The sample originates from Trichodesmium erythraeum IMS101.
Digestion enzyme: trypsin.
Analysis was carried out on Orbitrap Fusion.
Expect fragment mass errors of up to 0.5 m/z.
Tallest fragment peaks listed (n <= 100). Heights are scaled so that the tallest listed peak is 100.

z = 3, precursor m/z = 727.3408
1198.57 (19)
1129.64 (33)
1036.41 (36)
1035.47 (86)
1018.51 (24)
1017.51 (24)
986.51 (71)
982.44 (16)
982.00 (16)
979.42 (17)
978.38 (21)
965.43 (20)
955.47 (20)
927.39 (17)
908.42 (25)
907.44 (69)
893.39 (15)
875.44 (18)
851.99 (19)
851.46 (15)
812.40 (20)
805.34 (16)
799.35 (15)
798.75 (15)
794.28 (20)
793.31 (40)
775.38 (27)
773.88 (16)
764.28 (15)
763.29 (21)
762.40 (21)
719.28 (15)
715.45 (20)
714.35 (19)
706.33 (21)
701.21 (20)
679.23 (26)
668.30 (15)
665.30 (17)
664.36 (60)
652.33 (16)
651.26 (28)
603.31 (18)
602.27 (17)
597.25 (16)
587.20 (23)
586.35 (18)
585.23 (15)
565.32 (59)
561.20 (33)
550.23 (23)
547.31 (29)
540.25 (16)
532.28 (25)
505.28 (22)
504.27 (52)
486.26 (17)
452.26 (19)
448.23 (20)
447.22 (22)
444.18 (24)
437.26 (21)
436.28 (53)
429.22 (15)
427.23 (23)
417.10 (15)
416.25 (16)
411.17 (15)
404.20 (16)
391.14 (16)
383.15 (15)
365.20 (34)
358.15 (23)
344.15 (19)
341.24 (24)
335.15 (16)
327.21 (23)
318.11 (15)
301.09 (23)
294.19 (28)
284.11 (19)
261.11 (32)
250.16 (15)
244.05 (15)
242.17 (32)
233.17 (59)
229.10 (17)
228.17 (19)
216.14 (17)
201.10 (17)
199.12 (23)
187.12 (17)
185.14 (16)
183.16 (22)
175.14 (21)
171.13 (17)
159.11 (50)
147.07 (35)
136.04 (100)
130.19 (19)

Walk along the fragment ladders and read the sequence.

With m/z 727.3408 and charge 3+, the precursor has a neutral mass of 2179.001 Da.

y fragments, read from the C-terminus, starting with one water and one proton (19.018):
y1 147.07: +128.05 = K/Q
y2 294.19: +147.12 = F
y3 365.20: +71.01 = A
y4 436.28: +71.08 = A
y5 565.32: +129.04 = E
y6 664.36: +99.04 = V
y7 793.31: +128.95 = E
y8 907.44: +114.13 = N
y9 978.38: +70.94 = A
y10 1035.47: +57.09 = G
y11 1198.57: +163.10 = Y
Last y -> MH+ (whole peptide): 981.44 = a stretch of undetermined residues

In the b series, reading runs from the N-terminus and begins at a proton (1.007):
b2 261.11: +260.10 = perhaps E + M, or F + L/I, or L/I + M(+15.99), or P + Y (order unknown)
b3 447.22: +186.11 = W
b4 561.20: +113.98 = N
b 982.44: +421.24 = a stretch of undetermined residues

Sequence with mass gaps: [260.10 Da]WN[421.24 Da]YGANEVEAAF(K/Q).

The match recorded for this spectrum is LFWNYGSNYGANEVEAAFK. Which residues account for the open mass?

LF weighs 260.152, for the gap of 260.10.
YGSN weighs 421.160, for the gap of 421.24.
The peptide's calculated mass is 2179.001 Da.

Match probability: 0.99
Fragment ions:
m/z 147.07: y1
m/z 294.19: y2
m/z 365.20: y3
m/z 436.28: y4
m/z 565.32: y5
m/z 664.36: y6
m/z 793.31: y7
m/z 907.44: y8
m/z 978.38: y9
m/z 1035.47: y10
m/z 1198.57: y11
m/z 261.11: b2
m/z 447.22: b3
m/z 561.20: b4
m/z 982.44: b8
m/z 547.31: y5-18
m/z 775.38: y7-18
m/z 429.22: b3-18
m/z 706.33: b5-18
m/z 965.43: b8-17
m/z 233.17: a2
m/z 1017.51: b18^2+ or y10-18
m/z 136.04: imm. Y
m/z 159.11: imm. W
m/z 437.26: y4 13C
m/z 665.30: y6 13C
m/z 794.28: y7 13C
m/z 1036.41: y10 13C